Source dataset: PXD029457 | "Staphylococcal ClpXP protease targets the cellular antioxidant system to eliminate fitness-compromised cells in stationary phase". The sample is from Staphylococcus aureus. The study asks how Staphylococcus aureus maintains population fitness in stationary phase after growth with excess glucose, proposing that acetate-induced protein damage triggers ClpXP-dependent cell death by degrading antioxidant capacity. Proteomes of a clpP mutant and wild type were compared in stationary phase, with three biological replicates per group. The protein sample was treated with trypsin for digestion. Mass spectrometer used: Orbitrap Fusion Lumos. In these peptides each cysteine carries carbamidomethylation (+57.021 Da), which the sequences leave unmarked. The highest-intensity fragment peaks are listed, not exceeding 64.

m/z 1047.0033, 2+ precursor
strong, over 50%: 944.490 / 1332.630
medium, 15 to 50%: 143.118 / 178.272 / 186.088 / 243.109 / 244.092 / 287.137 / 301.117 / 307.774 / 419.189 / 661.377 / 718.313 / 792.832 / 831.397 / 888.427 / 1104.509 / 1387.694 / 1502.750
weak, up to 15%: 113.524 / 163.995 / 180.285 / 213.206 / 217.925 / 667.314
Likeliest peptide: AVPDAPHEALLCLDATTGQN (about even)
Peak assignments: 1502.750 b14; 888.427 b9; 1387.694 b13; 244.092 y2-NH3; 287.137 int. TGQ; 419.189 y4; 143.118 a2; 301.117 y3-NH3; 243.109 y2-H2O